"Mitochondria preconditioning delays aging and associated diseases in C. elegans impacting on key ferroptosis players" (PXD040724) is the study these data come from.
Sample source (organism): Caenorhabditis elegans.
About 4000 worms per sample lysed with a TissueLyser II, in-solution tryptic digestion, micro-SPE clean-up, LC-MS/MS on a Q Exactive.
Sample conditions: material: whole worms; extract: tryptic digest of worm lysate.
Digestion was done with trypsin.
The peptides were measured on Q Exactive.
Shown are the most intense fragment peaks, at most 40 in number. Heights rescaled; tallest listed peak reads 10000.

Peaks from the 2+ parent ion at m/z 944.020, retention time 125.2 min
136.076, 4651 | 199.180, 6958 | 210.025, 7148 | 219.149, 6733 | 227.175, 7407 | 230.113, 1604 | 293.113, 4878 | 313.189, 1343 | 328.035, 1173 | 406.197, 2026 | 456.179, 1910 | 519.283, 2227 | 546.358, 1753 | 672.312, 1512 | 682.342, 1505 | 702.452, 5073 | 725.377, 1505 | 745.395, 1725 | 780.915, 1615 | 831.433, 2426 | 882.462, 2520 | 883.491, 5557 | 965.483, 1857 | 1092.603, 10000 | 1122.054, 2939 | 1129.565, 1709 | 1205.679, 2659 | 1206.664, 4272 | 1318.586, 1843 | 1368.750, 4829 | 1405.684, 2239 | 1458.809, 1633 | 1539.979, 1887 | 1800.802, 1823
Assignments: 546.358 [y5+], 702.452 [y7+ +GV], 1092.603 [y10+ +FNE], 1205.679 [y11+ +L], 1368.750 [y12+ +Y], 227.175 [b2+ +LI], 519.283 [b4+ +YE], 682.342 [b5+ +Y], 199.180 [a2+], 293.113 [int(YE)], 406.197 [int(IYE)], 456.179 [int(YEY)], 136.076 [immonium Y]
Leading candidate: LIYEYLFNEGVTVAKK (confidence 0.90)
Molecular formula: C90H139N19O25
Cleavages seen: 6 of 15
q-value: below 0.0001
From protein: Plectin/eS10 N-terminal domain-containing protein (rps-10, O01869)
Species: Caenorhabditis elegans
Neutral mass: 1886.025 Da
Residues the ladder does not order: Y3-E4, F7-E9, G10-V11, T12-K16